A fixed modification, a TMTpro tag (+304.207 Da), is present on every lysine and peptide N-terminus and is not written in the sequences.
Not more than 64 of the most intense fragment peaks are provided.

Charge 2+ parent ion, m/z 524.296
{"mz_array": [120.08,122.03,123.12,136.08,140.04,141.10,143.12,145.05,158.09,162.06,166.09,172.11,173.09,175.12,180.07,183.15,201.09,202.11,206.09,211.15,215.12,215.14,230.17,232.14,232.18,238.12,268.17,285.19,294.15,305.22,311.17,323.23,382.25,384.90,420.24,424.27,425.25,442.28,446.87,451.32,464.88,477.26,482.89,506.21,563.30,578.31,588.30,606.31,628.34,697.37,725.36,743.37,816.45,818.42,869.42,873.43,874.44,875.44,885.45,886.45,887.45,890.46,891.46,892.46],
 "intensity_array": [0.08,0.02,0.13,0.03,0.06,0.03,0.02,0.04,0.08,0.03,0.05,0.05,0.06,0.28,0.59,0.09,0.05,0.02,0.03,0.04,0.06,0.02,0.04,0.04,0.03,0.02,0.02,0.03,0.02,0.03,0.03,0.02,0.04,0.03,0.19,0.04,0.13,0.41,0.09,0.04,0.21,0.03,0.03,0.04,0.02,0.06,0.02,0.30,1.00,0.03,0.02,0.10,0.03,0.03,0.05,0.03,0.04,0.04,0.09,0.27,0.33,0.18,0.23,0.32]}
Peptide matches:
1. DGEPGLR - weak
2. DGEPLGR - very weak
The peaks leave doubt about the order of one residue pair.
Neutral mass: 1046.577 Da
Labelled peaks (first sequence): 158.09 = y1-NH3+ | 175.12 = y1+ | 268.17 = internal-PGL | 305.22 = whole tag | 420.24 = b1+ | 424.27 = y4-H2O+ | 425.25 = y4-NH3+ | 442.28 = y4+ | 477.26 = b2+ | 578.31 = a3+ | 588.30 = b3-H2O+ | 606.31 = b3+ | 628.34 = y6+

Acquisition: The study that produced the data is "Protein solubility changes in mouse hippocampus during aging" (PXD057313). Derived from Mus musculus. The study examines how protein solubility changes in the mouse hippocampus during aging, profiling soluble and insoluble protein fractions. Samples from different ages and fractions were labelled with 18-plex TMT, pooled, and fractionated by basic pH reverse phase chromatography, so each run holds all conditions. Experimental condition: run type: fraction series; material: hippocampus; fraction: 15. The digestion used trypsin. The peptide ions were fragmented by HCD; the mass spectrometer was Orbitrap Exploris 480.